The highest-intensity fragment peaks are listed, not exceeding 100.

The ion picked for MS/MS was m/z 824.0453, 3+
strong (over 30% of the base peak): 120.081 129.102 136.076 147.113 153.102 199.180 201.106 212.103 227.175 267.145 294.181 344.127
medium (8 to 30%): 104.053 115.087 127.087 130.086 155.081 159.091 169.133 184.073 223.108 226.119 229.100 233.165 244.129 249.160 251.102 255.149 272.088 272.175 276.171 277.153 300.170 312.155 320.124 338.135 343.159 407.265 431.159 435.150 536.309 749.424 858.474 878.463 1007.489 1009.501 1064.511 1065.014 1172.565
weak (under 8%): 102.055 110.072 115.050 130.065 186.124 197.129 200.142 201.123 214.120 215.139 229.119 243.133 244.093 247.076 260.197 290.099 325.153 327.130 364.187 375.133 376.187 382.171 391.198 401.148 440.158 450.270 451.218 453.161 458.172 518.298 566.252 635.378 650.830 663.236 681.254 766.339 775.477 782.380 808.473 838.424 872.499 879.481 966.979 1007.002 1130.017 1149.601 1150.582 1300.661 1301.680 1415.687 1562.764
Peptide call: GGPMDSSYLFDKYMENVELFK
Match confidence: high, 99%
Elemental formula: C112H164N24O35S2; Mass error: -3.7 ppm; Matched intensity: 58%; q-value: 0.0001; Source protein: Carbamoyl phosphate synthase arginine-specific small chain (arg-2, P22572); Organism: Neurospora crassa; Residues whose order the peaks leave open: S6-Y8
Ion assignments: immonium E at 102.055 | immonium M at 104.053 | b2 at 115.050 | immonium F at 120.081 | y1-H2O at 129.102 | y1-NH3 at 130.086 | immonium Y at 136.076 | y1 at 147.113 | b3 at 212.103 | internal-DSS-H2O at 272.088 | y2-H2O at 276.171 | y2-NH3 at 277.153 | internal-DSS at 290.099 | y2 at 294.181 | internal-SSY-H2O at 320.124 | internal-ENV-H2O at 325.153 | internal-SSY at 338.135 | internal-ENV at 343.159 | internal-PMD at 344.127 | internal-SYL at 364.187 | internal-MEN at 375.133 | internal-LFD at 376.187 | internal-FDK at 391.198 | internal-GPMD at 401.148 | y3 at 407.265 | internal-PMDS at 431.159 | b5-H2O at 440.158 | internal-SSYL at 451.218 | internal-DSSY at 453.161 | b5 at 458.172 | y4-H2O at 518.298 | y4 at 536.309 | y5 at 635.378 | y10^2 at 650.830 | internal-PMDSSY at 681.254 | y6 at 749.424 | y13^2 at 838.424 | y7 at 878.463 | y8 at 1009.501 | y17^2 at 1064.511 | y17^2+i at 1065.014 | y18^2 at 1130.017 | y9 at 1172.565 | y10 at 1300.661 | y11 at 1415.687 | y12 at 1562.764

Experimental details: Source species: Neurospora crassa. Conditions of this sample: strain: FGSC 2489; genotype: wild type; medium: Vogel's salts, pre-grown on 2% sucrose; treatment: glucomannodextrins; dose: 2 mM; time: 2 minute. Protein digestion was performed with trypsin. These spectra were measured on Q Exactive.